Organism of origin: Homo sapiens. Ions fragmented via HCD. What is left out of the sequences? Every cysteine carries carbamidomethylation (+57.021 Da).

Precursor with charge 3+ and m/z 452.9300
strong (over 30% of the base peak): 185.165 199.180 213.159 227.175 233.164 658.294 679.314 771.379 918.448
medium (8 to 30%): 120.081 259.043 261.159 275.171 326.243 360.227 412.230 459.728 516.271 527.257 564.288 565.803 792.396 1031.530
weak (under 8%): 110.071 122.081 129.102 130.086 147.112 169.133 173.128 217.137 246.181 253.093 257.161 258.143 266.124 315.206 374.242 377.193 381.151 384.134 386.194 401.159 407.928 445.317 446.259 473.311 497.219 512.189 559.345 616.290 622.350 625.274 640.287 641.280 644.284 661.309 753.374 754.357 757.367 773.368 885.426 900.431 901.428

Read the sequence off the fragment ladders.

Precursor m/z 452.9300, charge 3+, neutral mass 1355.768 Da.

y series, read from the C-terminus, beginning at water plus a proton (19.018):
y1 147.112: +128.094 = K
y2 275.171: +128.059 = Q
y3 412.230: +137.059 = H
y4 527.257: +115.027 = D
y5 658.294: +131.037 = M
y6 771.379: +113.085 = L/I
y7 918.448: +147.069 = F
y8 1031.530: +113.082 = L/I
Delta mass, final y ion to intact peptide (MH+): 325.25 = an unread stretch

b fragments, read from the N-terminus, starting with one proton (1.007):
b2 227.175: +226.168 = perhaps L/I + L/I
b3 326.243: +99.068 = V

Partial sequence: [226.168 Da]VLFLMDHQK. I and L are not distinguished.

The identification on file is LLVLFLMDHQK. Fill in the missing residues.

226.168: LL, 226.168 by calculation
Its calculated mass is 1355.764 Da, and the precursor gives 1355.768.

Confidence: 99%
Fragment annotation: 110.071 immonium H | 120.081 immonium F | 129.102 y1-H2O | 130.086 y1-NH3 | 147.112 y1 | 185.165 internal LV-CO | 199.180 a2 | 213.159 internal LV | 227.175 b2 | 233.164 internal LF-CO | 253.093 internal DH | 257.161 y2-H2O | 258.143 y2-NH3 | 261.159 internal LF | 266.124 internal HQ | 275.171 y2 | 326.243 b3 | 360.227 internal VLF | 374.242 internal LFL | 381.151 internal DHQ | 384.134 internal MDH | 386.194 y6 2+ | 412.230 y3 | 459.728 y7 2+ | 473.311 internal LVLF | 497.219 internal LMDH | 512.189 internal MDHQ | 516.271 y8 2+ | 527.257 y4 | 565.803 y9 2+ | 622.350 y10 2+ | 640.287 y5-H2O | 658.294 y5 | 753.374 y6-H2O | 754.357 y6-NH3 | 771.379 y6 | 900.431 y7-H2O | 901.428 y7-NH3 | 918.448 y7 | 1031.530 y8